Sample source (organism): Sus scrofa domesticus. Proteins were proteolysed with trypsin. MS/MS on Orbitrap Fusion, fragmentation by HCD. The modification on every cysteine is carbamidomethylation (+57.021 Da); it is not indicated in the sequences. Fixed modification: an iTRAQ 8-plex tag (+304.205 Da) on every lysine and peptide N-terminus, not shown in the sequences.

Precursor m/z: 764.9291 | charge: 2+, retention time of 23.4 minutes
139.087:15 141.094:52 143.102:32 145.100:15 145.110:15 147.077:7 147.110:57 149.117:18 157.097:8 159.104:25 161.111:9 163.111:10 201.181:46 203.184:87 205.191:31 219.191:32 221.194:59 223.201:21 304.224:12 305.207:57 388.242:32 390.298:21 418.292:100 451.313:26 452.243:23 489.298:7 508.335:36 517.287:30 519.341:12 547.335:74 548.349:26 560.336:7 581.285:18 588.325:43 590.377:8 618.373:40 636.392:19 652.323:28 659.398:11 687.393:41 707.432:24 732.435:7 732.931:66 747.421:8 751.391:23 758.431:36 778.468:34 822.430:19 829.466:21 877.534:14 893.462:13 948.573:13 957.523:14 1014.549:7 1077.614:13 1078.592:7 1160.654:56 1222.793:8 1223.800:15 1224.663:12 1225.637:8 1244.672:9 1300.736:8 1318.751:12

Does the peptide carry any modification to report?
Yes. To be listed: oxidation on M1.

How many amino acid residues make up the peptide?
The peptide has 9 residues.

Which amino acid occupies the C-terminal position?
Lysine (K).

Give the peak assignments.
732.931 prec-CH4SO²⁺, 588.325 b3-CH4SO, 687.393 b4-CH4SO, 508.335 y2, 758.431 b5-CH4SO, 778.468 y5, 517.287 b2-CH4SO, 652.323 b3, 451.313 y1, 707.432 y4, 751.391 b4, 452.243 b1, 829.466 b6-CH4SO, 822.430 b5, 636.392 y3, 581.285 b2, 877.534 y6, 957.523 b7-CH4SO, 893.462 b6, 1077.614 y8, 948.573 y7, 1014.549 b8-CH4SO

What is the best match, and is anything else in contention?
  M(+15.99)EAVAAQGK, 99%

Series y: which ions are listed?
y1, y2, y3, y4, y5, y6, y7 and y8.

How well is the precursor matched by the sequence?
Error in ppm: -6.8 (calculated m/z 764.9343).

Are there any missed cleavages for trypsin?
The peptide contains none.